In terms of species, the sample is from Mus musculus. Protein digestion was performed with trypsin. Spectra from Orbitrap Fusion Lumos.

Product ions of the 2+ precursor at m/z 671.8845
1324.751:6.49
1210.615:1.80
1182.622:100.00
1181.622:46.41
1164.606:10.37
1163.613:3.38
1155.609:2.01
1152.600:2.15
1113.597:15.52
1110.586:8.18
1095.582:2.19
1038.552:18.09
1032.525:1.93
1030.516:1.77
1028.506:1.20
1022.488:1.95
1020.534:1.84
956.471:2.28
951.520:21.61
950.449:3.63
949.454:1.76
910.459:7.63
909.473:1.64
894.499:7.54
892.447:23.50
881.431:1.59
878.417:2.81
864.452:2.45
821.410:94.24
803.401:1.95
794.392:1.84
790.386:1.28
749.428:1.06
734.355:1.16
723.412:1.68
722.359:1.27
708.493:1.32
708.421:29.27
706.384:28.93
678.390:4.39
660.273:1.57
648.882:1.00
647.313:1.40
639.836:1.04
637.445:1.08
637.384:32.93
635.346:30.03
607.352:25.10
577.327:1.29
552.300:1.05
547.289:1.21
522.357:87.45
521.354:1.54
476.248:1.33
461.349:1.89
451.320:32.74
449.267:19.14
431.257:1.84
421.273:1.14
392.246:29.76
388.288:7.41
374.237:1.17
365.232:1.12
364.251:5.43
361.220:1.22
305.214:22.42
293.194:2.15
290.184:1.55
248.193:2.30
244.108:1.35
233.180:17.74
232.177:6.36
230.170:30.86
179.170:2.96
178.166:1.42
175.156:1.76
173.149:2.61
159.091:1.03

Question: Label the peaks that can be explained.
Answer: immonium W at 159.091, int(GW) at 244.108, intact tag at 305.214, a1 at 364.251, b1 at 392.246, a2 at 421.273, b2-H2O at 431.257, b2 at 449.267, y1 at 451.320, y2 at 522.357, a3 at 607.352, b3 at 635.346, y3 at 637.384, a4 at 678.390, b4 at 706.384, y4 at 708.421, b5-H2O at 803.401, b5 at 821.410, a6 at 864.452, b6 at 892.447, y5 at 894.499, y6 at 951.520

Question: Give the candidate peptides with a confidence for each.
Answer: (tmtpro)-SGWADAK(tmtpro), 0.99

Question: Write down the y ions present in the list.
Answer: y1, y2, y3, y4, y5 and y6.

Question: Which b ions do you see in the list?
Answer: b1, b2, b3, b4, b5 and b6.